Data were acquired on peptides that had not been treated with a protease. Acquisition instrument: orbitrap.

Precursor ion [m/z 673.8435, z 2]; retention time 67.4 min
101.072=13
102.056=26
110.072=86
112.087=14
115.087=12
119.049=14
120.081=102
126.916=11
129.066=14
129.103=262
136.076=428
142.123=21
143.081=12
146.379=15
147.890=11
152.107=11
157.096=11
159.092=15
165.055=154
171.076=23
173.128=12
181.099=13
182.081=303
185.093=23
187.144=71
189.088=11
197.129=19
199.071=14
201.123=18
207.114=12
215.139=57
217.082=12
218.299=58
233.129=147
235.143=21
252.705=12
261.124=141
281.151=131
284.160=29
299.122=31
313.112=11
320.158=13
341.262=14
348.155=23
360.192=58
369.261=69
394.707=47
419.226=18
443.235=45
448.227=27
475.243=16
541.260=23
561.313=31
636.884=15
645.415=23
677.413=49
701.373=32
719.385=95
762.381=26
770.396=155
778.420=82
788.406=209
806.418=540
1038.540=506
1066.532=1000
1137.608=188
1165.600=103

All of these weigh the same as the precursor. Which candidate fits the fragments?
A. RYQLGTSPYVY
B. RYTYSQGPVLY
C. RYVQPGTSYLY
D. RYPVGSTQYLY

Option A.

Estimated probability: 99%
Fragment ions: y1 at 182.081, y2 at 281.151, y4 at 541.260, b3 at 448.227, b4 at 561.313, b6 at 719.385, b6++ at 360.192, b7 at 806.418, b9 at 1066.532, b10 at 1165.600, b6-H2O at 701.373, b7-H2O at 788.406, b7-H2O++ at 394.707, b8-H2O++ at 443.235, a7 at 778.420, a9 at 1038.540, a10 at 1137.608, int(SP-CO) at 157.096, int(TS-H2O) at 171.076, int(SP) at 185.093, int(TS) at 189.088, int(PY-CO) at 233.129, int(PY) at 261.124, int(SPY) at 348.155, imm(Q) at 101.072, imm(R-NH3) at 112.087, imm(Y) at 136.076